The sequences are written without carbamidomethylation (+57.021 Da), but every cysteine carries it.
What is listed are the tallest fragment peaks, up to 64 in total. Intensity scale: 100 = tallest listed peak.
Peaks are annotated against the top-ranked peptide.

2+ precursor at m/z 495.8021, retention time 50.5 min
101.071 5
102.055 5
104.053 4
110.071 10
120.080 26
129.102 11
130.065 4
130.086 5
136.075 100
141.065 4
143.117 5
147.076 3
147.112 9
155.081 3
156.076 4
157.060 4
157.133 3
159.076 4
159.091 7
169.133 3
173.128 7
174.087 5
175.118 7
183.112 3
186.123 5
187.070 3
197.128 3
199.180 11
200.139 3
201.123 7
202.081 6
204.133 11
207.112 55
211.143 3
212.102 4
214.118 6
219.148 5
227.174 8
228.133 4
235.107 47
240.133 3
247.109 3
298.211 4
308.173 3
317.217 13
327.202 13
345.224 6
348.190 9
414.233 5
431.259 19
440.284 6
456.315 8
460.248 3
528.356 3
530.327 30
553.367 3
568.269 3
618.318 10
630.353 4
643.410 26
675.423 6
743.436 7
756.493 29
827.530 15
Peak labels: 147.11 [y1 +K]; 204.13 [y2 +G]; 317.22 [y3 +L]; 431.26 [y4 +N]; 530.33 [y5 +V]; 643.41 [y6 +L]; 756.49 [y7 +L]; 827.53 [y8 +A]; 235.11 [b2 +YA]; 348.19 [b3 +L]; 129.10 [y1-H2O]; 130.09 [y1-NH3]; 186.12 [y2-H2O]; 414.23 [y4-NH3]; 207.11 [a2]; 199.18 [internal LL-CO]; 200.14 [internal NL-CO]; 214.12 [internal VN]; 227.17 [internal LL]; 228.13 [internal NL]; 298.21 [internal ALL]; 327.20 [internal LVN]; 440.28 [internal LLVN]; 136.08 [imm(Y)]
Top candidate: YALLVNLGK
Est. probability: 99%
Calculated monoisotopic mass: 989.5910 Da; Share of listed intensity explained: 68%; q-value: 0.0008; Source protein: U5 small nuclear ribonucleoprotein 200 kDa helicase (LOC116302199, A0A6P8IKU8); Residues: 168-176; Residues whose order the peaks leave open: none

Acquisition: Source organism: Actinia fragacea. The sample: extract: SDT buffer protein extract, trypsin digest. Peptides were produced with trypsin as the protease. The mass spectrometer used was Q Exactive HF, with HCD as the fragmentation method.